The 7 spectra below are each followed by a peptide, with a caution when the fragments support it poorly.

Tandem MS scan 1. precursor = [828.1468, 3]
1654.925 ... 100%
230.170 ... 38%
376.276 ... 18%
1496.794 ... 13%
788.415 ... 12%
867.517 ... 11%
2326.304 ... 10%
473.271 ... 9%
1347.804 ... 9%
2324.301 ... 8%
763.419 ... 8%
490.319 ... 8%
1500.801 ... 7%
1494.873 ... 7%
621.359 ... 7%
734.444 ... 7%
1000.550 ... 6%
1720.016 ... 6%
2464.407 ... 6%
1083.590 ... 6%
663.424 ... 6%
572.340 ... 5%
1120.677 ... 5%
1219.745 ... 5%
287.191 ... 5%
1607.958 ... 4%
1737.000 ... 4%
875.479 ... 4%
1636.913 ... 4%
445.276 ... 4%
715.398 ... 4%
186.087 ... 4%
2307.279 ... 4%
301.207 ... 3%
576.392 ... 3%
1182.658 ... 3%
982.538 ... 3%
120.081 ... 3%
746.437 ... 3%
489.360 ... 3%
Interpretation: [TMT6plex]-ASFIDK[TMT6plex]VQFLEQQNK[TMT6plex] (confident, 99%)
Intensity explained: 33% | Backbone bonds with an ion: 10 of 14 | From protein: Keratin, type II cytoskeletal 4 (KRT4, P19013) | Protein's organism: Homo sapiens | Precursor neutral mass: 2481.419 Da
Peak identities: y1 376.276 | y2 490.319 | y4 746.437 | y5 875.479 | y10 1720.016 | b1 301.207 | b5 763.419 | b6 1120.677 | b7 1219.745 | b8 1347.804 | b9 1494.873 | b10 1607.958 | b11 1737.000 | imm(F) 120.081 | whole tag 230.170

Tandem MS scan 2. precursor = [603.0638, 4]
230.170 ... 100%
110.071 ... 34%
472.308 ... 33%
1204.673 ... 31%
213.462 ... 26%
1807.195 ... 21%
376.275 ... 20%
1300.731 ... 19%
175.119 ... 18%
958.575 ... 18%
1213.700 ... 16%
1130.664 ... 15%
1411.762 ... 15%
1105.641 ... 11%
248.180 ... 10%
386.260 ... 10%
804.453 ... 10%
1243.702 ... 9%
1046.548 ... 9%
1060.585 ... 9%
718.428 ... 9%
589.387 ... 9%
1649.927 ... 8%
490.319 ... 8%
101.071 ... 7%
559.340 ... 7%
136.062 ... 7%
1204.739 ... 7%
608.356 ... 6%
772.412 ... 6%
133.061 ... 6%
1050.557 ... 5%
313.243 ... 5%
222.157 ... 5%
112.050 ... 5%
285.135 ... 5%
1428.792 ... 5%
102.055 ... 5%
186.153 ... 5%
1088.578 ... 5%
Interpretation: NK[TMT6plex]SNEDQSM[Oxidation]GNWQIK[TMT6plex]R (leaning, 65%); alternatively something unlisted (doubtful, 35%)
Precursor neutral mass: 2408.226 Da
Peak identities: y1 175.119 | y7 1130.664 | b2 472.308 | b3 559.340 | y8-CH4SO 1213.700 | y9-CH4SO 1300.731 | y10-CH4SO 1428.792 | imm(Q) 101.071 | imm(E) 102.055 | whole tag 230.170

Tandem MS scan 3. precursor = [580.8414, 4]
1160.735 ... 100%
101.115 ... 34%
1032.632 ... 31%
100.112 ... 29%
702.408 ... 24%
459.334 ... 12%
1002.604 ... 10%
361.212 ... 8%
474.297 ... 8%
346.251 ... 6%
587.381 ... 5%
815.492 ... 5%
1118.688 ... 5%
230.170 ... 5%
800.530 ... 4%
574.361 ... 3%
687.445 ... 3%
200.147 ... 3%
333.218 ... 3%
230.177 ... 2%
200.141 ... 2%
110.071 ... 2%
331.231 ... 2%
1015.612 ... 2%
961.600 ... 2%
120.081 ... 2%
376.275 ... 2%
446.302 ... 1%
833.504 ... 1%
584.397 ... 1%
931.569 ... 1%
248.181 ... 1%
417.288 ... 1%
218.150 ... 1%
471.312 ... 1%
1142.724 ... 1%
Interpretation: no peptide assigned
Precursor neutral mass: 2319.336 Da

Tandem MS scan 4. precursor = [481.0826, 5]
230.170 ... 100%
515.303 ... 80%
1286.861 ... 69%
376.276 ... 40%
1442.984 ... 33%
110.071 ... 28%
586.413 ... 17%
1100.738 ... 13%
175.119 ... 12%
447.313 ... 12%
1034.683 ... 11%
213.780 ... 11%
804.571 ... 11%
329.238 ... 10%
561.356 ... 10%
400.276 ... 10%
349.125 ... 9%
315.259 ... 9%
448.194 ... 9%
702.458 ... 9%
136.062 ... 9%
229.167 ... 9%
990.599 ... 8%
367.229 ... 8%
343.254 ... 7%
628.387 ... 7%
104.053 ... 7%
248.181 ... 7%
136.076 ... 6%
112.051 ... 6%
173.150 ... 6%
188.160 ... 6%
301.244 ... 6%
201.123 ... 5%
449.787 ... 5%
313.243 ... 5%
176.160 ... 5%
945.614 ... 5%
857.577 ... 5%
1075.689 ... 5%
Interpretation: [TMT6plex]-SAGK[TMT6plex]TSLVEEAEK[TMT6plex]HAR with an M+1 precursor (tentative, 60%); alternatively something unlisted (tentative, 40%)
Precursor neutral mass: 2400.377 Da (M+1 peak)
Peak identities: y1 175.119 | b6 990.599 | imm(H) 110.071 | whole tag 230.170

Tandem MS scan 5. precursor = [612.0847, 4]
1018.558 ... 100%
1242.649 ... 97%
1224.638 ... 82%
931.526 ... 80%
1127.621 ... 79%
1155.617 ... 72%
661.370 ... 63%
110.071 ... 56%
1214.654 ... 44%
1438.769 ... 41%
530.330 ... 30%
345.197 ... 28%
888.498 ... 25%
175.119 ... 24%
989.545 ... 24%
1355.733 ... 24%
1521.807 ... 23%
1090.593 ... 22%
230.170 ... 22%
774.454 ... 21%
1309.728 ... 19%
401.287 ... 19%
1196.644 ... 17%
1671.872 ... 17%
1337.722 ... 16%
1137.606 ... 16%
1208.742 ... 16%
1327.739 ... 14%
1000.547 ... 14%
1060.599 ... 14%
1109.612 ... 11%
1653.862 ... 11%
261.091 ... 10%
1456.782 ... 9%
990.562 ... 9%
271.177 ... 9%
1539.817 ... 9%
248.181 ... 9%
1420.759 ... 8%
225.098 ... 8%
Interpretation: [TMT6plex]-N[Deamidated]NK[TMT6plex]DSHSLTTNIMEILR (fairly confident, 95%)
Intensity explained: 90% | Backbone bonds with an ion: 13 of 16 | From protein: Fibrinogen alpha chain (FGA, P02671) | Protein's organism: Homo sapiens | Precursor neutral mass: 2444.310 Da
Peak identities: y1 175.119 | y3 401.287 | y4 530.330 | y5 661.370 | y6 774.454 | y7 888.498 | y8 989.545 | y9 1090.593 | b1 345.197 | b4 931.526 | b5 1018.558 | b6 1155.617 | b7 1242.649 | b8 1355.733 | b9 1456.782 | b11 1671.872 | y2-NH3 271.177 | b5-H2O 1000.547 | b6-H2O 1137.606 | b7-H2O 1224.638 | b8-H2O 1337.722 | b9-H2O 1438.769 | b10-H2O 1539.817 | b11-H2O 1653.862 | a5 990.562 | a6 1127.621 | a7 1214.654 | a8 1327.739 | int SH 225.098 | int ME 261.091 | imm(H) 110.071 | whole tag 230.170

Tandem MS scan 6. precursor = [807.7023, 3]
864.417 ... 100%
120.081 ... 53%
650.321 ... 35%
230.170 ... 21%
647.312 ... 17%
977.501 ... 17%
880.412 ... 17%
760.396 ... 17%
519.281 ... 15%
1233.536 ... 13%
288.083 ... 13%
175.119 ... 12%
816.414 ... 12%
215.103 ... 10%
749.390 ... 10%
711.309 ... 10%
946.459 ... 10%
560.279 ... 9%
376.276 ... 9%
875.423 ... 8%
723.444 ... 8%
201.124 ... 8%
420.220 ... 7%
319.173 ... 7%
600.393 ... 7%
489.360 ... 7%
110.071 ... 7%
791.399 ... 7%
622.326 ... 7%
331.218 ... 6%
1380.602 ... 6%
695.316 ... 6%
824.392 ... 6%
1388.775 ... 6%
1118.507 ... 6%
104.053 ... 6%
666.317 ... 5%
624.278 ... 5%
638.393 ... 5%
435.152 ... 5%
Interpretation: [TMT6plex]-TMGMVDIFN[Deamidated]GDADLSGM[Oxidation]TGSR (fairly confident, 90%)
Intensity explained: 82% | Backbone bonds with an ion: 12 of 20 | From protein: Serpin B3 (SERPINB3, P29508) | Protein's organism: Homo sapiens | Precursor neutral mass: 2420.085 Da
Peak identities: y1 175.119 | y3 319.173 | y4 420.220 | y6 624.278 | y7 711.309 | y8 824.392 | b1 331.218 | b3 519.281 | b4 650.321 | b5 749.390 | b6 864.417 | b7 977.501 | y6-CH4SO 560.279 | y7-CH4SO 647.312 | y8-CH4SO 760.396 | y9-CH4SO 875.423 | y10-CH4SO 946.459 | y12-CH4SO 1118.507 | y13-CH4SO 1233.536 | y14-CH4SO 1380.602 | a4 622.326 | int LS 201.124 | int VD 215.103 | int N[Deamidated]GD 288.083 | int FN[Deamidated]GD 435.152 | imm(M) 104.053 | imm(F) 120.081 | whole tag 230.170

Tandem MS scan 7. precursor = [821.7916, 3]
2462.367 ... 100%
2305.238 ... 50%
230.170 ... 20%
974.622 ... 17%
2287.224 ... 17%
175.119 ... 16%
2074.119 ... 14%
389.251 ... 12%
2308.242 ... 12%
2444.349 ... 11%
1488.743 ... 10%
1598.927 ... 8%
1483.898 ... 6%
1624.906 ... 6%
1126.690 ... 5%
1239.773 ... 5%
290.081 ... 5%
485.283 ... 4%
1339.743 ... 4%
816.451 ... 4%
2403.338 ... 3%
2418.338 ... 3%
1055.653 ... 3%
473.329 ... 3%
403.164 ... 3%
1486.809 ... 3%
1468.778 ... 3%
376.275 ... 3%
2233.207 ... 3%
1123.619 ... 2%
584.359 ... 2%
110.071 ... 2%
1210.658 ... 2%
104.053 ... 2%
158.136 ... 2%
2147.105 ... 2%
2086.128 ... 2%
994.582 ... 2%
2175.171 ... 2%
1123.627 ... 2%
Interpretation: [TMT6plex]-FK[TMT6plex]MEESYDLK[TMT6plex]DTLR with an M+1 precursor (confident, 99%)
Intensity explained: 56% | Backbone bonds with an ion: 8 of 13 | From protein: Serpin B4 (SERPINB4, P48594) | Protein's organism: Homo sapiens | Precursor neutral mass: 2462.353 Da (M+1 peak)
Peak identities: y1 175.119 | y3 389.251 | y6 974.622 | y9 1339.743 | y10 1468.778 | y13 2086.128 | b4 994.582 | b5 1123.619 | b6 1210.658 | b8 1488.743 | b11 2074.119 | b12 2175.171 | parent 2462.367 | imm(M) 104.053 | whole tag 230.170

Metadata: The origin of the sample is Homo sapiens. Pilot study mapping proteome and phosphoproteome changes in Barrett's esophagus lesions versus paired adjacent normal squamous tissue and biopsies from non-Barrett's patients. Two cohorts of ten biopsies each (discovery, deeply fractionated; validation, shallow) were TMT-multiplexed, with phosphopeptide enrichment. Cleavage enzyme: trypsin. Which instrument? Q Exactive HF-X. Multiply charged fragments may be listed at their singly charged m/z, since the data were charge-deconvoluted.